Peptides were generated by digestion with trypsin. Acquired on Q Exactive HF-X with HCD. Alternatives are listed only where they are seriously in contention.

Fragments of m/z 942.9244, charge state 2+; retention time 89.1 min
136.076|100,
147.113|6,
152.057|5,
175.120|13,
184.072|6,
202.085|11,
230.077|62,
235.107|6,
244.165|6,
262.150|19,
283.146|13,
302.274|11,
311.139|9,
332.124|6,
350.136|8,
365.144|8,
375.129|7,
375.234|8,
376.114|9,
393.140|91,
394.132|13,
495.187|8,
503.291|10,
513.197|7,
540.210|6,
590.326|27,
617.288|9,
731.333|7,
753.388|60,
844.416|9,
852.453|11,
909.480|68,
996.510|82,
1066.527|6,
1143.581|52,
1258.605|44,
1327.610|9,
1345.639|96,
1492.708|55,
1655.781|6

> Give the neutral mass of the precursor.
With 1.00728 as the proton mass, (m/z − 1.00728) × 2 = 1883.834 Da.

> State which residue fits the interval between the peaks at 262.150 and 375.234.
The two peaks differ by 113.084; this matches leucine or isoleucine (L/I), residue mass 113.084.

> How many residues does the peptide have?
Residues: 16.

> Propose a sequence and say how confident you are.
NDYFSDFSGVYSQISR (confidence 0.99)

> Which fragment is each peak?
136.076 (imm. Y), 1345.639 (y12), 393.140 (b3), 996.510 (y9), 909.480 (y8), 230.077 (b2), 753.388 (y6), 1492.708 (y13), 1143.581 (y10), 1258.605 (y11), 590.326 (y5), 262.150 (y2), 283.146 (int YF-28), 175.120 (y1), 202.085 (a2), 852.453 (y7), 503.291 (y4), 311.139 (int YF), 376.114 (b3-17), 365.144 (a3), 375.234 (y3), 350.136 (int FSD), 513.197 (int DYFS), 375.129 (b3-18), 1655.781 (y14), 235.107 (int FS), 540.210 (b4), 332.124 (int FSD-18)

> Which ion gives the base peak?
At m/z 136.076 the ion is imm. Y, which denotes the immonium ion of tyrosine.

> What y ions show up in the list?
y1, y2, y3, y4, y5, y6, y7, y8, y9, y10, y11, y12, y13 and y14.